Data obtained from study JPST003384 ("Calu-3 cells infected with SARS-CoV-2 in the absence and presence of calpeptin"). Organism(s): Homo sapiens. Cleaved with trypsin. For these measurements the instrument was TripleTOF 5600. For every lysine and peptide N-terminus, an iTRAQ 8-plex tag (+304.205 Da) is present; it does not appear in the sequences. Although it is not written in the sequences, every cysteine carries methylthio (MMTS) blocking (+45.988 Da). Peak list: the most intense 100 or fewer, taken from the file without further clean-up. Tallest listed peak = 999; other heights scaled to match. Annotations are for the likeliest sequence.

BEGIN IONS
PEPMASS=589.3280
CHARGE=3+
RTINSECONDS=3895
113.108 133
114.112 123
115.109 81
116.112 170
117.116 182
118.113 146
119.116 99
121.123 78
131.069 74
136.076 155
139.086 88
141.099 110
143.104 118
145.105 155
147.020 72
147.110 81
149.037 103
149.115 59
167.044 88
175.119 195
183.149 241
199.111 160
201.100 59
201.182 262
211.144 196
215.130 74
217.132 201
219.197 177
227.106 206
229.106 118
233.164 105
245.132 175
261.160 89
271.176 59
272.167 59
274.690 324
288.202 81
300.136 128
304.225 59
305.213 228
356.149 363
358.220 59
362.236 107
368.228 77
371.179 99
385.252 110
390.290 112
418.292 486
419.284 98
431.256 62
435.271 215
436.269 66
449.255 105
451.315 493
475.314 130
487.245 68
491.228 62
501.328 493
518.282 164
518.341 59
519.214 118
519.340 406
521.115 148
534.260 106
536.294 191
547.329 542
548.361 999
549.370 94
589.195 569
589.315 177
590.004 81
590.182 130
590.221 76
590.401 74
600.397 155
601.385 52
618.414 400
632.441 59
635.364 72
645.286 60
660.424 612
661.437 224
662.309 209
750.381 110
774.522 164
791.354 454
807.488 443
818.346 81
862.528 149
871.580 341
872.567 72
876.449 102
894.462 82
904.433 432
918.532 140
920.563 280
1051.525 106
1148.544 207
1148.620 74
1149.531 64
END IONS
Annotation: 175.119 is y1 +R, 288.202 is y2 +I, 385.252 is y3 +P, 534.260 is y4 +C, 662.309 is y5 +Q, 791.354 is y6 +E, 904.433 is y7 +L, 1051.525 is y8 +F, 1148.544 is y9 +P, 418.292 is b1 +I, 519.340 is b2 +T, 618.414 is b3 +V, 862.528 is b5 +PF, 271.176 is y2-NH3, 368.228 is y3-NH3, 645.286 is y5-NH3, 501.328 is b2-H2O, 600.397 is b3-H2O, 305.213 is tag ion, 113.108 is reporter ion, 114.112 is reporter ion, 115.109 is reporter ion, 116.112 is reporter ion, 117.116 is reporter ion, 118.113 is reporter ion, 119.116 is reporter ion, 121.123 is reporter ion
First choice: ITVPFLEQCPIR
Estimated confidence: 99%
Close rivals: none found
Modified residues: only the fixed ones
Monoisotopic mass: 1764.9573 Da
Share of listed intensity explained: 31%
Cleavages seen: 11 of 11
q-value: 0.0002
Protein's organism: Homo sapiens
Neutral mass: 1764.962 Da
Order not shown by the fragments: none